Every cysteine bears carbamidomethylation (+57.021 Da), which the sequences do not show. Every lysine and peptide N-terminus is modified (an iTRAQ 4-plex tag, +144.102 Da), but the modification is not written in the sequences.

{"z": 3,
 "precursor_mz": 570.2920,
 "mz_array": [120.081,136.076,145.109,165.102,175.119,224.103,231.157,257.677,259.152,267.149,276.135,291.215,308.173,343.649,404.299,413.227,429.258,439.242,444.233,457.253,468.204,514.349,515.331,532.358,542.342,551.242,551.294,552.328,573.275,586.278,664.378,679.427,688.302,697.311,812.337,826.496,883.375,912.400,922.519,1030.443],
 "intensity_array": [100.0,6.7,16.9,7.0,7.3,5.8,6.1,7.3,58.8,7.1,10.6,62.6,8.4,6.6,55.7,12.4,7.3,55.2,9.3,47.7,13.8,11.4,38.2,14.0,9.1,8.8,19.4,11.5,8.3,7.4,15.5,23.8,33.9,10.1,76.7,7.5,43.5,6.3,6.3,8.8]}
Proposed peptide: YCTQDAFFQIK (prob. 99%)
PTMs: only the fixed ones | Formula: C73[13C]6H117N17[15N]2O21S | Calculated monoisotopic mass: 1707.8534 Da | Precursor mass error: +0.4 ppm | Explained intensity: 59% | Bond coverage: 9 of 10 | Precursor neutral mass: 1707.854 Da | Residues whose order the peaks leave open: T3-Q4
Interpreted peaks: 120.081 imm(F), 136.076 imm(Y), 145.109 cleaved tag, 276.135 int FQ, 291.215 y1, 308.173 b1, 404.299 y2, 468.204 b2, 514.349 y3-H2O, 515.331 y3-NH3, 532.358 y3, 551.242 b3-H2O, 679.427 y4, 697.311 b4, 812.337 b5, 826.496 y5, 883.375 b6, 1030.443 b7

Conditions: In terms of species, the sample is from Mus musculus. Recorded for this sample: material: sperm; itraq mix: Cmtm4 knockout and wild type. Enzyme used for proteolysis: trypsin. The instrument in this experiment was Q Exactive.